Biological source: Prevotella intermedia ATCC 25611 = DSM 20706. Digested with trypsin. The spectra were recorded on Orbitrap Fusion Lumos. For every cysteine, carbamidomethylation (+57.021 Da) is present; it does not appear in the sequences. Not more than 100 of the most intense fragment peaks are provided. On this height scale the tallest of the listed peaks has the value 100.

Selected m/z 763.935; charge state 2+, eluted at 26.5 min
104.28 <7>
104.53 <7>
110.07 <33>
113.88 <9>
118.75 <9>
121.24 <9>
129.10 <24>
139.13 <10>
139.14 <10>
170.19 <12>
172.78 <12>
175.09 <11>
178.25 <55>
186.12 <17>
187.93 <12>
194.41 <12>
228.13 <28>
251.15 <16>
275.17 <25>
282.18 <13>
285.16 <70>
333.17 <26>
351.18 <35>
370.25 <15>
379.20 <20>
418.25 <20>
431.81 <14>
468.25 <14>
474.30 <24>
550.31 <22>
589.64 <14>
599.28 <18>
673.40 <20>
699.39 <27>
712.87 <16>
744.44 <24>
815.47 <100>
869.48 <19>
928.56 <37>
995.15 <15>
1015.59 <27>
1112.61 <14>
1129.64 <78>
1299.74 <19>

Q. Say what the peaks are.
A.
275.17	y3 +GAK
474.30	y5 +AK
673.40	y7 +AQ
744.44	y8 +A
815.47	y9 +A
928.56	y10 +I
1015.59	y11 +S
1129.64	y12 +N
1299.74	y14 +GL
228.13	b2 +LN
285.16	b3 +G
129.10	y1-H2O
1112.61	y12-NH3
186.12	int. KG

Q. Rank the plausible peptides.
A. LNGLNSIAAAQAKGAK - 99%

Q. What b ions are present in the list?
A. b2 and b3.